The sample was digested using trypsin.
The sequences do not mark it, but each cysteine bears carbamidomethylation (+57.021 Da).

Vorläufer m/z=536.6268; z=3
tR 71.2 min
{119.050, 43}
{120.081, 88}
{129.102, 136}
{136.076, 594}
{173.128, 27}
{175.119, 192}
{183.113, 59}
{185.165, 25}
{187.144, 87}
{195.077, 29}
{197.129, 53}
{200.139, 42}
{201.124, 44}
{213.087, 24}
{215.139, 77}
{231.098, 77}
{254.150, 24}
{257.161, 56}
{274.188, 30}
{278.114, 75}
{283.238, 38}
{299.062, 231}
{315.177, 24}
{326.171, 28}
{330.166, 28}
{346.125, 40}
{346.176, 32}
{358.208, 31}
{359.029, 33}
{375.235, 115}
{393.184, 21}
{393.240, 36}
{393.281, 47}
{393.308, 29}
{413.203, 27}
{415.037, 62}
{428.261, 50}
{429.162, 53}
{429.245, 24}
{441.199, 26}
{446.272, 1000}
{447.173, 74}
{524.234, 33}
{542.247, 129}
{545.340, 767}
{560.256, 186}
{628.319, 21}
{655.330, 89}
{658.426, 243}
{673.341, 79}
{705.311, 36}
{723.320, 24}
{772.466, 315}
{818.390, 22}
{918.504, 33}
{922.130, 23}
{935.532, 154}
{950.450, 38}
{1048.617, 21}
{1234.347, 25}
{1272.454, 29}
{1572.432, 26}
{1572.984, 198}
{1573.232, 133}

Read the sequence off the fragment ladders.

Taking the precursor at m/z 536.6268 with its charge of 3+, we get a neutral mass of 1606.859 Da.

y series, C-terminal residue first, counted from water plus a proton (19.018):
y1 175.119: +156.101 = R
y2 274.188: +99.069 = V
y3 375.235: +101.047 = T
y4 446.272: +71.037 = A
y5 545.340: +99.068 = V
y6 658.426: +113.086 = L/I
y7 772.466: +114.040 = N
y8 935.532: +163.066 = Y
y9 1048.617: +113.085 = L/I
MH+ - last y ion: 559.25 = residues left unassigned

Starting from a proton (1.007), the b series reads from the N-terminus:
b2 215.139: +214.132 = a gap, perhaps L/I + T
b? 560.256: +345.117 = residues left unassigned
b? 673.341: +113.085 = L/I
b? 950.450: +277.109 = a gap, perhaps N + Y

Sequence with mass gaps: [214.132][345.117]LYNLVATVR. L = Leu or Ile.

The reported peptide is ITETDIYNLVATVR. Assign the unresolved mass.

The gap of 214.132 is IT, calculated 214.132.
The gap of 345.117 is ETD, calculated 345.117.
Whole peptide: calculated 1606.857 Da, measured 1606.859.

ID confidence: 99%
Fragment matches: 136.076 [imm. Y] | 173.128 [int(TV-CO)] | 175.119 [y1] | 183.113 [int(TV-H2O)] | 187.144 [a2] | 197.129 [b2-H2O] | 201.124 [int(TV)] | 213.087 [int(TE-H2O)] | 215.139 [b2] | 231.098 [int(TE)] | 257.161 [y2-NH3] | 274.188 [y2] | 278.114 [int(YN)] | 326.171 [b3-H2O] | 330.166 [int(TDI)] | 346.125 [int(ETD)] | 358.208 [y3-NH3] | 375.235 [y3] | 428.261 [y4-H2O] | 429.245 [y4-NH3] | 446.272 [y4] | 447.173 [int(TETD)] | 542.247 [b5-H2O] | 545.340 [y5] | 560.256 [b5] | 655.330 [b6-H2O] | 658.426 [y6] | 673.341 [b6] | 772.466 [y7] | 818.390 [b7-H2O] | 918.504 [y8-NH3] | 935.532 [y8] | 950.450 [b8] | 1048.617 [y9]